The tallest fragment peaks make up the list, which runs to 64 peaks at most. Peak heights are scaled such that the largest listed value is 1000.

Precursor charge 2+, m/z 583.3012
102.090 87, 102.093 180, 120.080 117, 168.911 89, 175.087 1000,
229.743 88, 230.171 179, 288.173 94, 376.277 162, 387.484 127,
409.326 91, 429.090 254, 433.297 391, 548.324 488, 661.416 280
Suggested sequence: (ac)-M(ox)WM(ox)IPGK(tmt) (85%)
Formula: C50[13C]4H85N10[15N]O13S2; Theoretical neutral mass: 1164.5874 Da; Matched intensity: 20%; Bonds covered: 2 of 6; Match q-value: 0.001; From protein: Olfactory receptor family 10 subfamily AK member 7F (Or10ak7f, D3ZIZ3); Residues: 1-7
Matched peaks: tag ion (230.171) | y_1 (376.277) | y_2 (433.297)

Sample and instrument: Source species: Rattus norvegicus. Experimental condition: strain: INS-1E; material: cell lysate; medium: Krebs-Ringer bicarbonate HEPES buffer; multiplexed conditions: high glucose 16.7 mM and low glucose 2.5 mM at 5, 30 and 60 min. Proteins were cut into peptides with trypsin. The peptides were measured on LTQ Orbitrap Elite.